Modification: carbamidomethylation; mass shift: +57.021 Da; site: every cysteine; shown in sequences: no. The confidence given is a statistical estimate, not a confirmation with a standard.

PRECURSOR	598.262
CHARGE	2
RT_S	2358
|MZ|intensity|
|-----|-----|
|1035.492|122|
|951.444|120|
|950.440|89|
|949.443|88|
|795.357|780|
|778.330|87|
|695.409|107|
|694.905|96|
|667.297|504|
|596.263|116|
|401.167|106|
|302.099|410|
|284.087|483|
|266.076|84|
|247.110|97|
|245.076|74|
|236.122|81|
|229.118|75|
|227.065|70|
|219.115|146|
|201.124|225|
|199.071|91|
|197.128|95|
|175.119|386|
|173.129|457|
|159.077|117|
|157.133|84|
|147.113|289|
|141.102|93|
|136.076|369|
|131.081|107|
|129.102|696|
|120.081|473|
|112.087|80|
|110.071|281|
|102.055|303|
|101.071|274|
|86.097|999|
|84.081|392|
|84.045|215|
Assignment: [+42.0106]-DSGVQACFNR [85%]; or something unlisted [15%]
Modifications: acetylation on the N-terminus; Calculated mass: 1194.5088 Da; Explained intensity: 43%; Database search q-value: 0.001; From protein: Guanine nucleotide-binding protein G(i) subunit alpha-1 (GNAI1, P63096); Species: Homo sapiens; Measured neutral mass: 1194.509 Da; Order taken from the database: D1-S2, C7-N9
Peak identities:
m/z 175.119: y1
m/z 596.263: y4
m/z 667.297: y5
m/z 795.357: y6
m/z 951.444: y8
m/z 245.076: b2
m/z 302.099: b3
m/z 401.167: b4
m/z 778.330: y6-NH3
m/z 227.065: b2-H2O
m/z 284.087: b3-H2O
m/z 84.045: immonium Q-NH3
m/z 101.071: immonium Q
m/z 112.087: immonium R-NH3
m/z 120.081: immonium F

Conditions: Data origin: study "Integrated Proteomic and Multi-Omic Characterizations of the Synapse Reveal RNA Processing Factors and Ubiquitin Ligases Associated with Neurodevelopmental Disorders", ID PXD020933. Species in the dataset: Homo sapiens and Mus musculus. The sample: material: fetal cortex; time: third trimester; extract: postsynaptic density fraction. Peptides were generated by digestion with trypsin. Recorded with HCD fragmentation (instrument: Q Exactive).